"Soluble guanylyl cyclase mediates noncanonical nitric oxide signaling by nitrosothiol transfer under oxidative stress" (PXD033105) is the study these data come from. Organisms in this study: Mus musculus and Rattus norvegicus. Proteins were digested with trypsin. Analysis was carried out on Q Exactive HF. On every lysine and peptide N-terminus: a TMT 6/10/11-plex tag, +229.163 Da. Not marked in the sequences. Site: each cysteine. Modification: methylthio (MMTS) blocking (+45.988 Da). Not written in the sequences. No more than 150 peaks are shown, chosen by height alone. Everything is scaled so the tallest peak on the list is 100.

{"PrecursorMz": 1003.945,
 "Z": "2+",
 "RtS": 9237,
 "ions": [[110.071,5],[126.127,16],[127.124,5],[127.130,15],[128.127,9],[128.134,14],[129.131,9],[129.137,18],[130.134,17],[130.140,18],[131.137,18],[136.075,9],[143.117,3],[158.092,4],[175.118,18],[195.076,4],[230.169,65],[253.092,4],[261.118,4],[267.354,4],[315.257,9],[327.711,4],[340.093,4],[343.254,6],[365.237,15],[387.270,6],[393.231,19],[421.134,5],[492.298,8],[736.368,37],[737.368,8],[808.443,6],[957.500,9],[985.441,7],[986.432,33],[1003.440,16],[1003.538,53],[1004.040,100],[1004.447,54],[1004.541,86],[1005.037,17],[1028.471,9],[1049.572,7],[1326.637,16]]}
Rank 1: YVEDYEQGLSGEM[Oxidation]NQ [0.90]
Modified residues: oxidation on M13; Calculated mass: 2005.8778 Da; Bond coverage: 6 of 14; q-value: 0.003; Precursor neutral mass: 2005.875 Da
Fragment assignments:
| m/z | ion |
|---|---|
| 126.127 | reporter ion |
| 127.124 | reporter ion |
| 127.130 | reporter ion |
| 128.127 | reporter ion |
| 128.134 | reporter ion |
| 129.131 | reporter ion |
| 129.137 | reporter ion |
| 130.134 | reporter ion |
| 130.140 | reporter ion |
| 131.137 | reporter ion |
| 136.075 | immonium Y |
| 230.169 | cleaved tag |
| 261.118 | y2 |
| 365.237 | a1 |
| 393.231 | b1 |
| 421.134 | internal SGEM[Oxidation] |
| 492.298 | b2 |
| 736.368 | b4 |
| 737.368 | b4 M+1 |
| 1028.471 | b6 |
| 1326.637 | b9 |